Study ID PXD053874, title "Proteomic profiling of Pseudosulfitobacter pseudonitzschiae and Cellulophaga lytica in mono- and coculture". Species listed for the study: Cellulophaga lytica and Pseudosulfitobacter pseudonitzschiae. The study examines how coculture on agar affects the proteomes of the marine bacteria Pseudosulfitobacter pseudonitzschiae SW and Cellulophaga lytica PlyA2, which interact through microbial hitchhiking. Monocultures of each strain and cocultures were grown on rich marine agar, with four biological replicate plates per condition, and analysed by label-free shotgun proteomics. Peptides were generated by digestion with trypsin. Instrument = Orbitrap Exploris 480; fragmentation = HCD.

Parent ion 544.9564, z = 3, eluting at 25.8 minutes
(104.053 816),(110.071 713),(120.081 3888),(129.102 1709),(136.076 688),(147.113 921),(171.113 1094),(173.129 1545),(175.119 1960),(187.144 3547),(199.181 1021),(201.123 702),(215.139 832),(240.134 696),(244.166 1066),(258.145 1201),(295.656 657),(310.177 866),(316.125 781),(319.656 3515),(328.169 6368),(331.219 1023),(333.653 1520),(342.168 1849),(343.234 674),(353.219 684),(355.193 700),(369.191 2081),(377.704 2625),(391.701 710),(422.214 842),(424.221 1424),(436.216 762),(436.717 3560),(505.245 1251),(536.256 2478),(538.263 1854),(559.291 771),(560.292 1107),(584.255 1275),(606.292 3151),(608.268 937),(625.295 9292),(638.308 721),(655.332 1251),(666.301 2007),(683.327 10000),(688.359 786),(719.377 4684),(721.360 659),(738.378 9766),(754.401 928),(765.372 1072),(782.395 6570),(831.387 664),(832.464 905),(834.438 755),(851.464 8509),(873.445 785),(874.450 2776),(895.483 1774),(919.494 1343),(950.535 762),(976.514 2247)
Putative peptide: VGHQNFVILSNNYK, 0.99
Calculated monoisotopic mass: 1631.8420 Da | Precursor mass error: +3.3 ppm | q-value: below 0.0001 | Observed mass: 1631.847 Da | Order taken from the database: V1-Q4
Marked peaks:
(104.053 816) [?],(110.071 713) [imm. H],(120.081 3888) [imm. F],(129.102 1709) [a(2)+],(136.076 688) [imm. Y],(147.113 921) [y(1)+],(171.113 1094) [?],(173.129 1545) [LS-CO internal],(175.119 1960) [?],(187.144 3547) [?],(199.181 1021) [?],(201.123 702) [LS internal],(215.139 832) [?],(240.134 696) [?],(244.166 1066) [?],(258.145 1201) [?],(295.656 657) [?],(310.177 866) [y(2)+],(316.125 781) [SNN internal],(319.656 3515) [?],(328.169 6368) [?],(331.219 1023) [?],(333.653 1520) [b(6)-NH3++],(342.168 1849) [b(6)++],(343.234 674) [?],(353.219 684) [?],(355.193 700) [?],(369.191 2081) [?],(377.704 2625) [?],(391.701 710) [b(7)++],(422.214 842) [b(4)+],(424.221 1424) [y(3)+],(436.216 762) [?],(436.717 3560) [?],(505.245 1251) [?],(536.256 2478) [b(5)+],(538.263 1854) [y(4)+],(559.291 771) [?],(560.292 1107) [?],(584.255 1275) [?],(606.292 3151) [?],(608.268 937) [y(5)-NH3+],(625.295 9292) [y(5)+],(638.308 721) [?],(655.332 1251) [a(6)+],(666.301 2007) [b(6)-NH3+],(683.327 10000) [b(6)+],(688.359 786) [?],(719.377 4684) [?],(721.360 659) [y(6)-NH3+],(738.378 9766) [y(6)+],(754.401 928) [a(7)+],(765.372 1072) [b(7)-NH3+],(782.395 6570) [b(7)+],(831.387 664) [?],(832.464 905) [?],(834.438 755) [y(7)-NH3+],(851.464 8509) [y(7)+],(873.445 785) [?],(874.450 2776) [?],(895.483 1774) [b(8)+],(919.494 1343) [?],(950.535 762) [y(8)+],(976.514 2247) [?]